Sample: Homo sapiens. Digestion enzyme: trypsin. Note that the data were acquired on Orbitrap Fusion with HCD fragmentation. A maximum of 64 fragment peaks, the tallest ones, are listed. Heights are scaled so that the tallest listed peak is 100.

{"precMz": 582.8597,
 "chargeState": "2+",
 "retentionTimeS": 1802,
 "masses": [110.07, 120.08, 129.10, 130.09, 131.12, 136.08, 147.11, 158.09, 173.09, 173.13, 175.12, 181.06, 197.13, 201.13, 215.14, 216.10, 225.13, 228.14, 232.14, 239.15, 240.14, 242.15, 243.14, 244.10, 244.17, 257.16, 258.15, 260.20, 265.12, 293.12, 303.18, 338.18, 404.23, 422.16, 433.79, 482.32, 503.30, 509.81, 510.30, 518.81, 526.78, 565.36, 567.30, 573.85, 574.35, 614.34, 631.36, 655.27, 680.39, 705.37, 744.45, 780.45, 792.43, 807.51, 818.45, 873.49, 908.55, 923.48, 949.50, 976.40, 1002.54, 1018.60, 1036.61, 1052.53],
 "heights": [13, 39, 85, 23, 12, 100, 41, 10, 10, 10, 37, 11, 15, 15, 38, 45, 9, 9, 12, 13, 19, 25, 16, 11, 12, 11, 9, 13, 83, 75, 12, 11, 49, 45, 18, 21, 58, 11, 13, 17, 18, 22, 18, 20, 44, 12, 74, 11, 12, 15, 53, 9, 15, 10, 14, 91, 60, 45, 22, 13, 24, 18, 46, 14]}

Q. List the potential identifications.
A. KQNLLKHQR
Certainty: 0.98
Alternatives: n/a

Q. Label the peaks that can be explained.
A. 110.07 immonium H, 158.09 y1-NH3, 175.12 y1, 239.15 b2-H2O, 240.14 b2-NH3, 257.16 b2, 303.18 y2, 510.30 y8-NH3++, 518.81 y8++, 573.85 p-H2O++, 574.35 p-NH3++, 908.55 y7, 1036.61 y8
Another precursor seems to contribute: YEELQVTAGR, 2+, precursor 583.30. Ions: 232.14 y2, 293.12 b2, 404.23 y4, 422.16 b3, 503.30 y5, 631.36 y6, 744.45 y7, 873.49 y8, 1002.54 y9